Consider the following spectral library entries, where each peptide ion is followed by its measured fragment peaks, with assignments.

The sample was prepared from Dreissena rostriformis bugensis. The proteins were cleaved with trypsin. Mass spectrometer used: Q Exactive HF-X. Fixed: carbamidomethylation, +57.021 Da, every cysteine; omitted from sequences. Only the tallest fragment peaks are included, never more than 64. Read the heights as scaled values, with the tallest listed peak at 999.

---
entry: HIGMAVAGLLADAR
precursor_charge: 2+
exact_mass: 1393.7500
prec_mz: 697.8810
moz: [101.071, 102.055, 104.053, 110.071, 120.081, 129.102, 130.086, 136.076, 138.066, 143.118, 147.113, 155.082, 157.097, 159.092, 171.113, 173.128, 175.119, 178.134, 183.149, 185.165, 187.144, 200.139, 201.123, 204.135, 211.145, 212.103, 213.160, 214.119, 215.140, 223.155, 226.118, 227.103, 228.135, 240.135, 244.165, 246.129, 246.156, 251.150, 258.144, 290.162, 301.521, 308.170, 325.186, 410.232, 410.290, 510.249, 568.344, 639.382, 715.404, 786.446, 834.424, 835.402, 836.389, 837.392, 869.460, 885.513, 942.462, 956.556, 1067.446, 1070.515, 1087.588, 1144.613, 1257.689, 1258.698]
h: [68, 64, 83, 646, 260, 366, 107, 459, 78, 120, 182, 62, 102, 103, 114, 91, 245, 124, 87, 103, 104, 93, 138, 85, 65, 60, 84, 86, 98, 994, 61, 63, 66, 77, 74, 69, 666, 601, 74, 105, 102, 71, 130, 82, 72, 107, 130, 82, 105, 194, 68, 69, 65, 66, 73, 115, 61, 174, 79, 66, 96, 999, 133, 165]
label: [null, null, "M immonium", "H immonium", null, null, null, null, null, "int(IG-CO)", null, null, null, null, "int(IG)", null, "y1", null, null, null, null, null, null, null, null, null, null, null, null, "a2", null, null, "int(VAG)", null, null, null, "y2", "b2", null, "b3-H2O", null, "b3", null, null, null, "b5", null, null, "y7", "y8", null, null, null, null, null, "y9", null, "y10", null, null, "y11", "y12", "y13", "y13 isotope"]
Estimated confidence: secure

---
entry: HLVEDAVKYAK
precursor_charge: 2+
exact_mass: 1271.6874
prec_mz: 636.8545
moz: [102.055, 110.072, 120.081, 129.102, 130.086, 136.076, 138.066, 147.113, 169.134, 175.119, 178.134, 197.129, 201.124, 206.129, 213.160, 218.150, 223.156, 226.118, 229.120, 237.124, 244.131, 245.125, 251.150, 332.208, 350.219, 381.214, 415.182, 479.261, 492.247, 510.255, 514.251, 544.226, 573.375, 587.294, 588.298, 594.287, 604.296, 609.323, 627.849, 628.341, 643.294, 665.329, 680.364, 700.336, 707.290, 715.428, 736.396, 743.419, 762.306, 764.398, 795.392, 799.407, 863.360, 872.446, 893.438, 912.490, 916.467, 924.432, 976.439, 977.476, 1023.498, 1056.506, 1075.507, 1136.579]
h: [132, 999, 67, 470, 180, 441, 103, 303, 148, 185, 69, 208, 69, 55, 55, 262, 934, 156, 70, 76, 55, 53, 926, 295, 115, 305, 187, 63, 64, 225, 54, 90, 134, 50, 58, 111, 59, 68, 69, 324, 72, 287, 113, 171, 60, 66, 56, 113, 164, 214, 112, 53, 90, 54, 342, 66, 118, 224, 99, 54, 576, 49, 51, 220]
label: ["E immonium", "H immonium", null, "y1-H2O", "y1-NH3", "Y immonium", null, "y1", null, null, null, null, "y2-NH3", null, "int(LV)", "y2", "a2", null, "int(VE)", null, null, null, "b2", "b3-H2O", "b3", "y3", "int(VEDA)", "b4", null, null, null, null, null, null, null, "b5", null, null, "precursor-H2O 2+", "precursor-NH3 2+", null, "b6", null, null, null, null, "a7", null, null, "b7", null, null, null, null, null, null, null, null, null, null, null, null, null, null]
Estimated confidence: probable